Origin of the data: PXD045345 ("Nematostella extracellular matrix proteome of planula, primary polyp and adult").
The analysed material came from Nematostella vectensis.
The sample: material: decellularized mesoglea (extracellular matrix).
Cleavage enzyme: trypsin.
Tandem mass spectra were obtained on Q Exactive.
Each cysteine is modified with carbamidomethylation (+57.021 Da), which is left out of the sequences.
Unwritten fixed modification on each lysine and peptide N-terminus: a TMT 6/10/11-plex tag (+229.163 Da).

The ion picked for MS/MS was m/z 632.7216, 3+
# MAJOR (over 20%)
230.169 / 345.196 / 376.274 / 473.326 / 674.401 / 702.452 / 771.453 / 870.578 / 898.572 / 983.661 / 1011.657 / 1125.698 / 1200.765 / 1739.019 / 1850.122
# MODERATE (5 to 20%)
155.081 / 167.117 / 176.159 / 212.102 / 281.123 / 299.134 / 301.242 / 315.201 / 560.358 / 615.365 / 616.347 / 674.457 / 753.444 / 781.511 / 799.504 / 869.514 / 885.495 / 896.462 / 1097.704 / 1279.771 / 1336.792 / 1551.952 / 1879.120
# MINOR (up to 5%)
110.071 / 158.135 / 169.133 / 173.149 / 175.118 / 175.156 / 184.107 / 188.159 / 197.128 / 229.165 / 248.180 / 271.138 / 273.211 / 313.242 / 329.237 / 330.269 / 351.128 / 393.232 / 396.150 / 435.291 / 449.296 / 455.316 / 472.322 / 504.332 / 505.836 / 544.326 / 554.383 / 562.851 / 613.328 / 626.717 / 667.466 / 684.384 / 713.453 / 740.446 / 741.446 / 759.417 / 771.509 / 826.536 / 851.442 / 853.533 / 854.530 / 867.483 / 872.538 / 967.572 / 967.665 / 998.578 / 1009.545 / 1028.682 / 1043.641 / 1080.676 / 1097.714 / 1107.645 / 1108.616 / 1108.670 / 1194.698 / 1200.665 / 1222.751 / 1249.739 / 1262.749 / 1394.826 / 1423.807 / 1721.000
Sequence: DKPVINPGGSPK
Certainty: high, 99%
Mods: only the fixed ones; Chemical formula: C77[13C]12H149N18[15N]3O23; Share of listed intensity explained: 74%; Bonds covered: 11 of 11
Peak assignments: {"int(PG)": 155.081, "int(PV-CO)": 169.133, "int(NP-CO)": 184.107, "int(PV)": 197.128, "int(NP)": 212.102, "cleaved tag": 230.169, "int(PGGS)": 299.134, "b1+": 345.196, "y1+": 376.274, "y2-H2O+": 455.316, "y2+": 473.326, "int(KPV)": 554.383, "y3+": 560.358, "prec-H2O+++": 626.717, "int(KPVI)": 667.466, "y5+": 674.401, "a2+": 674.457, "b2+": 702.452, "y6-H2O+": 753.444, "y6+": 771.453, "a3+": 771.509, "b3+": 799.504, "y7-H2O+": 867.483, "a4+": 870.578, "y7+": 885.495, "b4+": 898.572, "a5+": 983.661, "y8+": 998.578, "b5+": 1011.657, "a6+": 1097.704, "b6-NH3+": 1108.670, "b6+": 1125.698, "y10+": 1194.698, "b7+": 1222.751, "b8-NH3+": 1262.749, "b8+": 1279.771, "b9+": 1336.792, "y11+": 1551.952}